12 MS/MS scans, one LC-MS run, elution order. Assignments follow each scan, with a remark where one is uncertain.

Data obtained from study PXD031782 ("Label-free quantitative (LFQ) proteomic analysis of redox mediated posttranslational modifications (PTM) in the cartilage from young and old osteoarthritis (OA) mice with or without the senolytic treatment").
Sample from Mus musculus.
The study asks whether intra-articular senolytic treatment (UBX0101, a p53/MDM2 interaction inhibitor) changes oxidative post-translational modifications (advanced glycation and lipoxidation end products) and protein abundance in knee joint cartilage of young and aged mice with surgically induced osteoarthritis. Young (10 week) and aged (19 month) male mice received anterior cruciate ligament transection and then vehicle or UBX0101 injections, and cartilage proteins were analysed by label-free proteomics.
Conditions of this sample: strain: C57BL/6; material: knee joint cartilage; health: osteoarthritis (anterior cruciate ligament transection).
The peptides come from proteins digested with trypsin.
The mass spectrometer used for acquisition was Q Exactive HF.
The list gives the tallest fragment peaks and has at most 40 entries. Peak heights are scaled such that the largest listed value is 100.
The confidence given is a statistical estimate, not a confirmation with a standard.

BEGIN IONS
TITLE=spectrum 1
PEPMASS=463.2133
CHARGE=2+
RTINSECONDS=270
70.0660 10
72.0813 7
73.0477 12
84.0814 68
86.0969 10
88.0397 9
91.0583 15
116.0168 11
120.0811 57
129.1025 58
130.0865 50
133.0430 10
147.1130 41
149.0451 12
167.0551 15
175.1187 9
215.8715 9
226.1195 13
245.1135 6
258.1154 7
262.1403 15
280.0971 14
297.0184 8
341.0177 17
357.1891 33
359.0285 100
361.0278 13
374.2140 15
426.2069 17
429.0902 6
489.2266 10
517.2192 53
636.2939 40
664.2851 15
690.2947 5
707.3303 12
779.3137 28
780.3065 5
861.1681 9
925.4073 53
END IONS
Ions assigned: 147.1130 (y1 +K) | 262.1403 (y2 +D) | 357.1891 (b3 +RAE) | 517.2192 (b4 +C(+57.02)) | 664.2851 (b5 +F) | 779.3137 (b6 +D) | 129.1025 (y1-H2O) | 130.0865 (y1-NH3) | 245.1135 (y2-NH3) | 489.2266 (a4) | 636.2939 (a5) | 84.0814 (imm. K-NH3) | 88.0397 (imm. D) | 120.0811 (imm. F) | 133.0430 (imm. C(cam))
Matches:
1) RAEC(+57.02)FDK (prob. 95%)
Modifications: carbamidomethylation on C4 | Chemical formula: C38H60N12O13S | Intensity explained: 55% | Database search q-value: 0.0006 | From protein: Bone marrow proteoglycan (Prg2, Q61878) | Organism: Mus musculus

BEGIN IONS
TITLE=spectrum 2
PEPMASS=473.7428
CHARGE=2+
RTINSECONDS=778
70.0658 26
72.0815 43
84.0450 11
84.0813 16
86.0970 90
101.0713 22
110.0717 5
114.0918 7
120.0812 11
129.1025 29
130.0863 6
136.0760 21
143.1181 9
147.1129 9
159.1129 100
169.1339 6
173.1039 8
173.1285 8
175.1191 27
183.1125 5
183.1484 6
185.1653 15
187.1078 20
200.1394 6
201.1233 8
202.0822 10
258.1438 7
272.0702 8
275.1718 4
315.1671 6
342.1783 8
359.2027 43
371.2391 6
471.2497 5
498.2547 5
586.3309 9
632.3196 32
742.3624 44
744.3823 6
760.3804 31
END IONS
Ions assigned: 175.1191 (y1 +R) | 359.2027 (y3 +PS) | 632.3196 (y5 +C(+57.02)L) | 760.3804 (y6 +Q) | 187.1078 (b2 +SV) | 315.1671 (b3 +Q) | 342.1783 (y3-NH3) | 742.3624 (y6-H2O) | 159.1129 (a2) | 70.0658 (imm. P) | 72.0815 (imm. V) | 84.0450 (imm. Q-NH3) | 86.0970 (imm. L/I) | 101.0713 (imm. Q)
Matches:
1) SVQC(+57.02)LPSR (prob. 45%)

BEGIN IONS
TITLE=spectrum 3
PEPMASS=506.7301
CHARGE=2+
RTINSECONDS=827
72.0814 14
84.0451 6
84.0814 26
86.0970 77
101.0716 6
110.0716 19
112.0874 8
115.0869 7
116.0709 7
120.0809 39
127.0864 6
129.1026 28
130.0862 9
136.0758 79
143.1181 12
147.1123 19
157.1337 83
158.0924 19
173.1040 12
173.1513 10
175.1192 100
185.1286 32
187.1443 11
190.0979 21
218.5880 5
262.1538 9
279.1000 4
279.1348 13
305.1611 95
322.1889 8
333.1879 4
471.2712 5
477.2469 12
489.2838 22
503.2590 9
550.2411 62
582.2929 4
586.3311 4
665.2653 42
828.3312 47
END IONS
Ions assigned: 175.1192 (y1 +R) | 262.1538 (y2 +S) | 333.1879 (y3 +A) | 550.2411 (y5 +GC(+57.02)) | 665.2653 (y6 +D) | 828.3312 (y7 +Y) | 185.1286 (b2 +AL) | 158.0924 (y1-NH3) | 157.1337 (a2) | 279.1000 (YD internal) | 86.0970 (imm. L/I) | 112.0874 (imm. R-NH3) | 136.0758 (imm. Y)
Matches:
1) ALYDGC(+57.02)ASR (prob. 99%)
Modifications: carbamidomethylation on C6 | Chemical formula: C41H65N13O15S | Intensity explained: 57% | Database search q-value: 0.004 | From protein: Collagen alpha-1(XI) chain (Col11a1, Q61245) | Organism: Mus musculus

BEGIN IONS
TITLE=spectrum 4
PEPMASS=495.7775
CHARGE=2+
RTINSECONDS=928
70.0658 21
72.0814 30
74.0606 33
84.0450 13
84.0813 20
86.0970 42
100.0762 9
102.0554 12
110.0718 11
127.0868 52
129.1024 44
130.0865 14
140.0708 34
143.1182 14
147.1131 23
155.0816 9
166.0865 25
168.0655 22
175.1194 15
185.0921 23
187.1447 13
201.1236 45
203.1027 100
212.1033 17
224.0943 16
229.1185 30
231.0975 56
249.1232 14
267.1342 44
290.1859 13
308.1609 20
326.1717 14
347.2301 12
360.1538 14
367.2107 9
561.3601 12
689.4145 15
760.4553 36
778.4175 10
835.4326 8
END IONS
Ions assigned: 147.1131 (y1 +K) | 347.2301 (y3 +TV) | 561.3601 (y5 +TL) | 689.4145 (y7 +GA) | 760.4553 (y8 +A) | 231.0975 (b2 +TE) | 129.1024 (y1-H2O) | 130.0865 (y1-NH3) | 74.0606 (a1) | 203.1027 (a2) | 72.0814 (imm. V) | 84.0450 (imm. E-H2O) | 84.0813 (imm. K-NH3) | 86.0970 (imm. L/I) | 102.0554 (imm. E)
Matches:
1) TEAGATLTVK (prob. 99%)
Modifications: none | Chemical formula: C42H75N11O16 | Intensity explained: 48% | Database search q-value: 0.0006 | From protein: Myosin-2 (Myh2, G3UW82) | Organism: Mus musculus

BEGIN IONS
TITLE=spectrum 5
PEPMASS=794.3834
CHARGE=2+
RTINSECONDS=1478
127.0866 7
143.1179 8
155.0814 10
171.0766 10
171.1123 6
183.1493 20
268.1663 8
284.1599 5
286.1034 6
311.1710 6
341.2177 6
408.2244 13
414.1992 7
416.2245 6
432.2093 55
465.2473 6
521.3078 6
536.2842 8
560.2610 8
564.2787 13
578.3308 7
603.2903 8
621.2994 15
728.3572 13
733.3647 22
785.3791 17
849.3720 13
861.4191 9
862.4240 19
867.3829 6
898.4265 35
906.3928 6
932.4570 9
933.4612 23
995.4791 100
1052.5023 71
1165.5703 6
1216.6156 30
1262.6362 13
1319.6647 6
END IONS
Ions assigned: none
Matches: none found

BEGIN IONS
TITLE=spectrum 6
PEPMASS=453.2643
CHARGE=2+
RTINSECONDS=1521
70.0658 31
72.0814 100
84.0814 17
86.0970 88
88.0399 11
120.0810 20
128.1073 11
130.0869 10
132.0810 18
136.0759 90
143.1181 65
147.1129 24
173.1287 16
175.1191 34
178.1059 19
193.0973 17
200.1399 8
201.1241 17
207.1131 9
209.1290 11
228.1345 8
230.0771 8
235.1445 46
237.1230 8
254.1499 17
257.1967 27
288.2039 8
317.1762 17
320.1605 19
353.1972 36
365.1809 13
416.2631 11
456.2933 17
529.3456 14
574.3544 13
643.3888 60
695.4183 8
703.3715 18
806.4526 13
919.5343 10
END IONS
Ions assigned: 175.1191 (y1 +R) | 288.2039 (y2 +I) | 416.2631 (y3 +Q) | 529.3456 (y4 +I) | 643.3888 (y5 +N) | 806.4526 (y6 +Y) | 235.1445 (a2) | 200.1399 (NI-CO internal) | 228.1345 (NI internal) | 72.0814 (imm. V) | 86.0970 (imm. L/I) | 136.0759 (imm. Y)
Matches:
1) VYNIQIR (prob. 99%)
Modifications: none | Chemical formula: C41H68N12O11 | Intensity explained: 49% | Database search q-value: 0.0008

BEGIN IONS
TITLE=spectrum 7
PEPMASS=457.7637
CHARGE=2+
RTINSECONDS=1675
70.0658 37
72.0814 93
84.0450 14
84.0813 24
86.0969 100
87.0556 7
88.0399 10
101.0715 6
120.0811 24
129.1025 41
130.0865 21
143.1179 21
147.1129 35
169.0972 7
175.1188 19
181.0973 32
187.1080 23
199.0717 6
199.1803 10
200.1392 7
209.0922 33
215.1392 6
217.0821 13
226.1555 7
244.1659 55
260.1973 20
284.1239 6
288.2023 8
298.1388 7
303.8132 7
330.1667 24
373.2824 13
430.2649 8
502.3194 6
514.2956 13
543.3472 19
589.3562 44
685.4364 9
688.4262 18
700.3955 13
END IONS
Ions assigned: none
Matches: unidentified

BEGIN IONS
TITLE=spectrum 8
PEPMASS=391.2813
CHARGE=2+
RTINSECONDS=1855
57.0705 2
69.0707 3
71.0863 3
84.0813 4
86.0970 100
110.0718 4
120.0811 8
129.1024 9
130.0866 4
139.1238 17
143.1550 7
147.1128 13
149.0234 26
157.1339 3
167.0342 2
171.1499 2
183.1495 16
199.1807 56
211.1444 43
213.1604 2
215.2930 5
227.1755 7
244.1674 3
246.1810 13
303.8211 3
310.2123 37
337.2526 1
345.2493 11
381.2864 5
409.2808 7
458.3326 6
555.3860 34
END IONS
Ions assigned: 147.1128 (y1 +K) | 246.1810 (y2 +V) | 345.2493 (y3 +V) | 458.3326 (y4 +L) | 555.3860 (y5 +P) | 227.1755 (b2 +II) | 129.1024 (y1-H2O) | 130.0866 (y1-NH3) | 199.1807 (a2) | 183.1495 (IP-CO internal) | 211.1444 (IP internal) | 213.1604 (LV internal) | 310.2123 (PLV internal) | 409.2808 (PLVV internal) | 84.0813 (imm. K-NH3) | 86.0970 (imm. L/I)
Matches:
1) IIPLVVK (prob. 85%)
Modifications: none | Chemical formula: C39H72N8O8 | Intensity explained: 79% | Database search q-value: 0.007

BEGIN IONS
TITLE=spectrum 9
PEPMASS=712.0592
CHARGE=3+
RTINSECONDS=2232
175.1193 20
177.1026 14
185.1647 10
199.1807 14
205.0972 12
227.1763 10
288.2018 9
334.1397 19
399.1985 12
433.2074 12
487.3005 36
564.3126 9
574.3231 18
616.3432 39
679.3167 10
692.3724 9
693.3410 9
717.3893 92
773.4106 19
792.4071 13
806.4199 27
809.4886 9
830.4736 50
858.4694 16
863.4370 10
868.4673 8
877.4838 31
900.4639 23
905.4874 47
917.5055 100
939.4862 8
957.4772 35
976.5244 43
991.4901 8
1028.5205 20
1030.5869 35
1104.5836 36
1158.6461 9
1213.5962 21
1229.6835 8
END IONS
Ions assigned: 175.1193 (y1 +R) | 288.2018 (y2 +L) | 487.3005 (y4 +AQ) | 616.3432 (y5 +E) | 717.3893 (y6 +T) | 830.4736 (y7 +L) | 917.5055 (y8 +S) | 1030.5869 (y9 +L) | 1158.6461 (y10 +Q) | 1229.6835 (y11 +A) | 227.1763 (b2 +IL) | 564.3126 (b5 +EAH) | 692.3724 (b6 +Q) | 806.4199 (b7 +N) | 905.4874 (b8 +V) | 976.5244 (b9 +A) | 1104.5836 (b10 +Q) | 900.4639 (y8-NH3) | 199.1807 (a2) | 877.4838 (a8)
Matches:
1) ILEAHQNVAQLSLTEAQLR (prob. 99%)
Modifications: none | Chemical formula: C92H156N28O30 | Intensity explained: 70% | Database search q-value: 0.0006 | From protein: Fermitin family homolog 3 (Fermt3, Q8K1B8) | Organism: Mus musculus

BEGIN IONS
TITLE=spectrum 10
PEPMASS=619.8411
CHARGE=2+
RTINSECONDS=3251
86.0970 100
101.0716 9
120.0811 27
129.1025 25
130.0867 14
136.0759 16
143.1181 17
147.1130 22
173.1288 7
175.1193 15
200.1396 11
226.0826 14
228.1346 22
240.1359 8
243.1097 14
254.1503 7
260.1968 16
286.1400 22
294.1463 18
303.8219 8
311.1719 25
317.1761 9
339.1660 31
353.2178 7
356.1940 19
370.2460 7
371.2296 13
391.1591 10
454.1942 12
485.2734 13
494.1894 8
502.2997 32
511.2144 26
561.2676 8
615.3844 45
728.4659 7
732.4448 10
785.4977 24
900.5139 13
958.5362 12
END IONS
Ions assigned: 147.1130 (y1 +K) | 260.1968 (y2 +L) | 502.2997 (y4 +NQ) | 615.3844 (y5 +L) | 728.4659 (y6 +L) | 785.4977 (y7 +G) | 900.5139 (y8 +D) | 226.0826 (b2 +(-17.03)-QN) | 339.1660 (b3 +L) | 454.1942 (b4 +D) | 511.2144 (b5 +G) | 129.1025 (y1-H2O) | 130.0867 (y1-NH3) | 370.2460 (y3-H2O) | 371.2296 (y3-NH3) | 485.2734 (y4-NH3) | 494.1894 (b5-NH3) | 311.1719 (a3) | 200.1396 (NL-CO internal) | 228.1346 (NL internal) | 243.1097 (NQ internal) | 286.1400 (LDG internal) | 356.1940 (LNQ internal) | 86.0970 (imm. L/I) | 101.0716 (imm. Q)
Matches:
1) (-17.03)-QNLDGLLNQLK (prob. 99%)
Modifications: cyclisation to pyroglutamate on the N-terminus | Chemical formula: C54H91N15O18 | Intensity explained: 75% | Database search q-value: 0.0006 | From protein: Cytoplasmic dynein 1 heavy chain 1 (Dync1h1, Q9JHU4) | Organism: Mus musculus

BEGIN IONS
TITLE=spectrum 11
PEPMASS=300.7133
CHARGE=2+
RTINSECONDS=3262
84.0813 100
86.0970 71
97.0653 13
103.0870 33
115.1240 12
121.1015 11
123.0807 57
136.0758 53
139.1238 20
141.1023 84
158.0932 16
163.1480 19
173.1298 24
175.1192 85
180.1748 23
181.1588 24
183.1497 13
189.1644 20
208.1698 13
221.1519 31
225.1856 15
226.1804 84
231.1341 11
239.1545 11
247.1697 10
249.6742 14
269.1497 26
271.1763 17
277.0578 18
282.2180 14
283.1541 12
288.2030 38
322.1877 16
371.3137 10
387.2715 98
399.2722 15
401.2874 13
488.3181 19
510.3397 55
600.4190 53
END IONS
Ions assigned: none
Matches: no reliable match

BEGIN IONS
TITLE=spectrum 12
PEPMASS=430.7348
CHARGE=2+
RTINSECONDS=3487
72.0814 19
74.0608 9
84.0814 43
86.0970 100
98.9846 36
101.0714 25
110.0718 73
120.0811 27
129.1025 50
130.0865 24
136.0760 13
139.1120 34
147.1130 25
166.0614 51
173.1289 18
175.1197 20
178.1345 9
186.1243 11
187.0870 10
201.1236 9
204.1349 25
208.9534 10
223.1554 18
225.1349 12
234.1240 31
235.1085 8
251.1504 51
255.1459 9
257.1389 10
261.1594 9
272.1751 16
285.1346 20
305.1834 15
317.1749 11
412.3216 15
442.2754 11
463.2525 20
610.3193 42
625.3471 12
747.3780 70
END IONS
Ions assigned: 147.1130 (y1 +K) | 204.1349 (y2 +G) | 305.1834 (y3 +T) | 463.2525 (y5 +GT) | 610.3193 (y6 +F) | 747.3780 (y7 +H) | 251.1504 (b2 +IH) | 129.1025 (y1-H2O) | 130.0865 (y1-NH3) | 186.1243 (y2-H2O) | 223.1554 (a2) | 257.1389 (HF-CO internal) | 285.1346 (HF internal) | 74.0608 (imm. T) | 84.0814 (imm. K-NH3) | 86.0970 (imm. L/I) | 110.0718 (imm. H) | 120.0811 (imm. F)
Matches:
1) IHFGTTGK (prob. 99%)
Modifications: none | Chemical formula: C39H61N11O11 | Intensity explained: 62% | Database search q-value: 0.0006